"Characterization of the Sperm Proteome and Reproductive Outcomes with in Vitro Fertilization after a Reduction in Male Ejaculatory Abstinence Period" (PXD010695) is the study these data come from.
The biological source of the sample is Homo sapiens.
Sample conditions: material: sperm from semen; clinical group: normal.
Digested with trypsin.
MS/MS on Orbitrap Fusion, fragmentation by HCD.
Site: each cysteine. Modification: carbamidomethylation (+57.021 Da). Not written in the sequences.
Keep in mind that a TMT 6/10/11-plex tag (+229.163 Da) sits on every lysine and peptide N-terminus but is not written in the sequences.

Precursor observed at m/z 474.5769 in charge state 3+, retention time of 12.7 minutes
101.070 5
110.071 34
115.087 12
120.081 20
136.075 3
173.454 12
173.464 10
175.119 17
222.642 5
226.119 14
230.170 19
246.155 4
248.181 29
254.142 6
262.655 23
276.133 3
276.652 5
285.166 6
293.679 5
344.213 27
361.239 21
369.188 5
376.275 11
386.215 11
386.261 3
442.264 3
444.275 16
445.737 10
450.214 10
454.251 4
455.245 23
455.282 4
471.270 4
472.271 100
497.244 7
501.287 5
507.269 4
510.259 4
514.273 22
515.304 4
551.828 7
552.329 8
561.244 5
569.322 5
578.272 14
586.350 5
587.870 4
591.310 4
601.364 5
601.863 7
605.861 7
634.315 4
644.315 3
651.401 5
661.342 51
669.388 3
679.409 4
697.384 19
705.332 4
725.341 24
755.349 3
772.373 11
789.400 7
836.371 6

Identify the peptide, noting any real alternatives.
  NQPQFQQM(ox)R: 0.99

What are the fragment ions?
y(1) (175.119) | y(3) (450.214) | y(4) (578.272) | y(5) (725.341) | b(1) (344.213) | b(2) (472.271) | b(3) (569.322) | b(4) (697.384) | y(3)-CH4SO (386.215) | y(4)-CH4SO (514.273) | y(4)-NH3 (561.244) | y(5)-CH4SO (661.342) | y(6)-CH4SO (789.400) | y(6)-NH3 (836.371) | b(2)-NH3 (455.245) | a(2) (444.275) | a(4) (669.388) | Q immonium (101.070) | F immonium (120.081) | intact tag (230.170)

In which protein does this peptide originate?
UV excision repair protein RAD23 homolog B (RAD23B, P54727), residues 281 to 289.

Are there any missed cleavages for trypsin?
No site was missed.

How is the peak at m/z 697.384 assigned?
You are looking at b(4) at m/z 697.384, which corresponds to the first 4 residues (NQPQ), charge 1+.

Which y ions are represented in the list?
y1, y3, y4 and y5.